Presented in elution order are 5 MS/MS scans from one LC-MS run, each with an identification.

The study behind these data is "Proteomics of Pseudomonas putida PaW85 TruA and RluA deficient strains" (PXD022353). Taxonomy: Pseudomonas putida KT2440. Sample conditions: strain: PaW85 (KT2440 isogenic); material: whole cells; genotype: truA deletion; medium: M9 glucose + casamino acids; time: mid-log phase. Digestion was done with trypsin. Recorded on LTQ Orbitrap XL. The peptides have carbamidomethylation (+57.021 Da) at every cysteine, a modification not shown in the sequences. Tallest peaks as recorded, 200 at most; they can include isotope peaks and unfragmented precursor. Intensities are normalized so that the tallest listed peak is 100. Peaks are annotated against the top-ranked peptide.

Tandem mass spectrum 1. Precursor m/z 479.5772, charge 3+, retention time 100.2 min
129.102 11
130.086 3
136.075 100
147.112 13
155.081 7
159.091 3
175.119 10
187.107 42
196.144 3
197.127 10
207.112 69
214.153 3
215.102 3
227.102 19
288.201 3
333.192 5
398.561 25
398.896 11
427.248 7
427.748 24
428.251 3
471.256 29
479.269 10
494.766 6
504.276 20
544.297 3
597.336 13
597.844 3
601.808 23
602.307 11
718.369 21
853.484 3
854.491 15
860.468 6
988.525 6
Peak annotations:
  147.112 y1 +K
  333.192 y2 +W
  988.525 y8
  494.766 y8 2+
  544.297 y9 2+ +V
  601.808 y10 2+ +D
  129.102 y1-H2O
  130.086 y1-NH3
  207.112 a2
  187.107 internal-DV-CO
  215.102 internal-DV
  428.251 internal-GKEL
  136.075 immonium Y
  159.091 immonium W
  602.307 y10 2+ iso1
First choice: AYDVNNGKELWK (prob. 0.90)

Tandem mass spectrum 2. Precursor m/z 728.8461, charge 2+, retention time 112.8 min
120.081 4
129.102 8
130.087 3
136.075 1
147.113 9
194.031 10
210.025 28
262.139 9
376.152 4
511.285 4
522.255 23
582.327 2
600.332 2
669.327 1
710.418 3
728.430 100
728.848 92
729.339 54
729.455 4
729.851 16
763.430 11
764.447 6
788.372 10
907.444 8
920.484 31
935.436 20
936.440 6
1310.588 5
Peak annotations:
  147.113 y1 +K
  262.139 y2 +D
  522.255 y4 +PY
  669.327 y5 +F
  788.372 b7
  935.436 b8 +F
  1310.588 b11 +PYD
  129.102 y1-H2O
  130.087 y1-NH3
  907.444 a8
  728.848 precursor 2+
  376.152 internal-PYD
  120.081 immonium F
  136.075 immonium Y
  936.440 b8 iso1
First choice: SRGMEVQFPYDK (prob. 0.90)

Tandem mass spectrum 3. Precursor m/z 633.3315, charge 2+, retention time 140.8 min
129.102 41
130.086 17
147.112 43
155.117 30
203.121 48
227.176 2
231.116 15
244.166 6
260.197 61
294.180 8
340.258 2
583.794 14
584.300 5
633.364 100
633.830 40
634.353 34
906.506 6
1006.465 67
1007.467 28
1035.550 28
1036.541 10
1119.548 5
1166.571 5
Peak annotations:
  147.112 y1 +K
  260.197 y2 +L
  906.506 y7
  1035.550 y8 +E
  583.794 y9 2+ +M
  231.116 b2 +VM
  1006.465 b8
  1119.548 b9 +L
  129.102 y1-H2O
  130.086 y1-NH3
  203.121 a2
  584.300 y9 2+ iso1
  1007.467 b8 iso1
First choice: VMELDRFDLK (prob. 0.99)

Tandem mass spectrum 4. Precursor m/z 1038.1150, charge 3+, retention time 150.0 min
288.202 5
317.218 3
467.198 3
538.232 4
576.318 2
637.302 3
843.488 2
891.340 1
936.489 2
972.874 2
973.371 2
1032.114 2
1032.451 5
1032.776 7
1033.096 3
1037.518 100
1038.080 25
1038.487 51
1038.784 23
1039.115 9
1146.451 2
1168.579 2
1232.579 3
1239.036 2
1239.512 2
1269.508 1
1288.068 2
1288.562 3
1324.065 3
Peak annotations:
  317.218 y3 +LGK
  576.318 y5 +CV
  936.489 y9
  1168.579 y11 +MT
  1288.068 y23 2+
  467.198 b5
  538.232 b6 +A
  637.302 b7 +V
  891.340 b17 2+
  972.874 b18 2+ +Y
  1032.114 precursor-H2O 3+
  1032.451 precursor-NH3 3+
  973.371 b18 2+ iso1
  1032.776 precursor-NH3 3+ iso1
  1288.562 y23 2+ iso1
First choice: NSGAHAVVEGTGDHCCEYMTGGFVCVLGK (prob. 0.90)

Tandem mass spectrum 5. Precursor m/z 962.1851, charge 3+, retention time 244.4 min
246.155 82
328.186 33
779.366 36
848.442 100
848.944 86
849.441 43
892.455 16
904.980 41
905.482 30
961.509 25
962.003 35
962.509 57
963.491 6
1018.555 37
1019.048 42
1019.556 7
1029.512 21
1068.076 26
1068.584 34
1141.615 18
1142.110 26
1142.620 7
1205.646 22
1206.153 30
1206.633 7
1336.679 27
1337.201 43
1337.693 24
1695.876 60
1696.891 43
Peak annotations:
  246.155 y2 +AR
  779.366 y7
  892.455 y8 +I
  1029.512 y9 +H
  1695.876 y16
  848.442 y16 2+
  904.980 y17 2+ +L
  1018.555 y19 2+ +NI
  1068.076 y20 2+ +V
  1141.615 y21 2+ +F
  1205.646 y23 2+ +GA
  1336.679 y25 2+ +DF
  328.186 b3 +IVD
  848.944 y16 2+ iso1
  849.441 y16 2+ iso2
  905.482 y17 2+ iso1
  1019.048 y19 2+ iso1
  1019.556 y19 2+ iso2
  1068.584 y20 2+ iso1
  1142.110 y21 2+ iso1
  1142.620 y21 2+ iso2
  1206.153 y23 2+ iso1
  1696.891 y16 iso1
First choice: IVDFGAFVNILPGKDGLVHISMLSDAR (prob. 0.90)